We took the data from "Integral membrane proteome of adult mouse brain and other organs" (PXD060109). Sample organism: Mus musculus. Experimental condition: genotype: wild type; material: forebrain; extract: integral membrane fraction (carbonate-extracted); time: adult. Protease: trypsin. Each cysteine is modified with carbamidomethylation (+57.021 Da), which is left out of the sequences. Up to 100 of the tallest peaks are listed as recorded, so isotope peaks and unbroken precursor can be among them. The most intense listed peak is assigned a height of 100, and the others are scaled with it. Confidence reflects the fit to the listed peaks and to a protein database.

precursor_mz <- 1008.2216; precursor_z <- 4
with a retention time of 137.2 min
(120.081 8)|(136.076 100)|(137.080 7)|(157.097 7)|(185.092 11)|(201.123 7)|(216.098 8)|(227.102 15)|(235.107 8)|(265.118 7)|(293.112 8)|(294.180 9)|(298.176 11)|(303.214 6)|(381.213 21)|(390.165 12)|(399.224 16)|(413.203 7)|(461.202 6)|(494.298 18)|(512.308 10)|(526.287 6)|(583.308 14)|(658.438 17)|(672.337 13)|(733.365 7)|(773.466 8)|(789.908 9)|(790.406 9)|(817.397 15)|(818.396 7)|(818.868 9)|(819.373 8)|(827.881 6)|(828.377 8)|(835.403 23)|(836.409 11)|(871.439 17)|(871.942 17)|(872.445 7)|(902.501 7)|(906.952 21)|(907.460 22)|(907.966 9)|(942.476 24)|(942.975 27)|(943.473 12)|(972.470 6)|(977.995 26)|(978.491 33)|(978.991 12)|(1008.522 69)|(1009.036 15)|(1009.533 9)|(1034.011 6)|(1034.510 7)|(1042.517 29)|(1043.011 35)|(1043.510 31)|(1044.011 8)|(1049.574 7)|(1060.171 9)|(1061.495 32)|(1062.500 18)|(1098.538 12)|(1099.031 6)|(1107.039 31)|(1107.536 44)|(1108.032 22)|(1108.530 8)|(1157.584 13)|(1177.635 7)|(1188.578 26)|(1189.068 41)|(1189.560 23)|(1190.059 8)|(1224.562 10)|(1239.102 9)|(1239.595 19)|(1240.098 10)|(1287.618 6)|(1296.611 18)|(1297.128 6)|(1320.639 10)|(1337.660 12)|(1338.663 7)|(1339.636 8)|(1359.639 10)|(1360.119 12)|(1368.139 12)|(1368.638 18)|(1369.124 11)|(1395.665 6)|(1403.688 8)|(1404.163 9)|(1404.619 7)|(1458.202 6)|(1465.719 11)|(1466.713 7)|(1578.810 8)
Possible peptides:
#1 SPLTICYPEYAGSNTYEEAAAYIQCQFEDLNKRK, probability 99%
Modifications: only the fixed ones
Theoretical neutral mass: 4028.8561 Da
Precursor error: +0.3 ppm
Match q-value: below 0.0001
From protein: Guanine nucleotide-binding protein G(i) subunit alpha-1 (Gnai1, B2RSH2)
Precursor neutral mass: 4028.857 Da
Stretches of unproven order: S1-P2, P8-E9, S13-N14, L30-K32, R33-K34
Assignments:
Imm-Y	136.076
y(18)++ M+1	1107.536
y(17)++ M+1	1043.011
y(16)++ M+1	978.491
b(9)+	1061.495
y(18)++	1107.039
y(17)++ M+2	1043.510
y(17)++	1042.517
y(15)++ M+1	942.975
y(19)++	1188.578
y(16)++	977.995
y(15)++	942.476
b(7)+	835.403
y(18)++ M+2	1108.032
y(14)++ M+1	907.460
y(14)++	906.952
b(4)-H2O+	381.213
y(20)++ M+1	1239.595
y(23)++ M+1	1368.638
b(5)-H2O+	494.298
b(9)+ M+1	1062.500
y(13)++	871.439
y(5)+	658.438
y(13)++ M+1	871.942
b(4)+	399.224
internal PE	227.102
b(7)-H2O+	817.397
b(6)+	672.337
y(18)-NH3++	1098.538
y(10)+	1337.660
y(16)++ M+2	978.991
y(23)++	1368.139
y(15)++ M+2	943.473
internal YPE	390.165
y(11)+	1465.719
b(3)+	298.176
b(7)+ M+1	836.409
b(2)+	185.092
y(10)-NH3+	1320.639
b(10)+	1224.562
b(5)+	512.308
y(20)++ M+2	1240.098
y(23)-NH3++	1359.639
y(12)++	789.908
y(14)++ M+2	907.966
y(12)++ M+1	790.406
y(20)++	1239.102
y(17)++ M+3	1044.011
y(18)++ M+3	1108.530
y(12)+	1578.810
Imm-F	120.081
y(22)++	1339.636
internal EY	293.112
y(6)+	773.466
internal NT	216.098
internal YA	235.107
y(13)++ M+2	872.445
internal TY	265.118
y(11)+ M+1	1466.713
y(10)+ M+1	1338.663
y(9)+	1177.635
y(17)-NH3++ M+1	1034.510
a(2)+	157.097
y(11)++	733.365
Imm-Y M+1	137.080
b(7)-H2O+ M+1	818.396
y(8)+	1049.574
y(7)+	902.501
internal PEYA	461.202
y(18)-NH3++ M+1	1099.031
y(2)+	303.214
y(17)-NH3++	1034.011